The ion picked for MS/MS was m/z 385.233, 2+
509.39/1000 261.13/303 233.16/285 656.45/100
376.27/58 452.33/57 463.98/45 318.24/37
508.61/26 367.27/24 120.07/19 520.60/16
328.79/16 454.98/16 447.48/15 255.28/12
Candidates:
  IFGPVAR[Label:13C(6)15N(4)] (near certain, 98%)
PTMs: a heavy SILAC label on R7
Chemical formula: C30[13C]6H58N6[15N]4O8
Calculated mass: 768.4522 Da
Intensity explained: 91%
Bonds covered: 3 of 6
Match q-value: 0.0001
Protein: Large ribosomal subunit protein uL14 (rplN, A6QJ82)
Residues: 98-104
Species: Staphylococcus aureus
Residues the ladder does not order: P4-R7
Assigned peaks: [(233.16, "a2"), (261.13, "b2"), (318.24, "b3"), (376.27, "precursor-H2O^2"), (452.33, "y4"), (509.39, "y5"), (656.45, "y6")]

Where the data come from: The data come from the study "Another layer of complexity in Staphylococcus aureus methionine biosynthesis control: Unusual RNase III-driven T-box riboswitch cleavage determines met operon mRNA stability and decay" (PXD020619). Source organism: Staphylococcus aureus subsp. aureus str. Newman. The protein sample was treated with trypsin for digestion. MS/MS fragmentation: CID. MS2 resolution: low (0.5 m/z tolerance).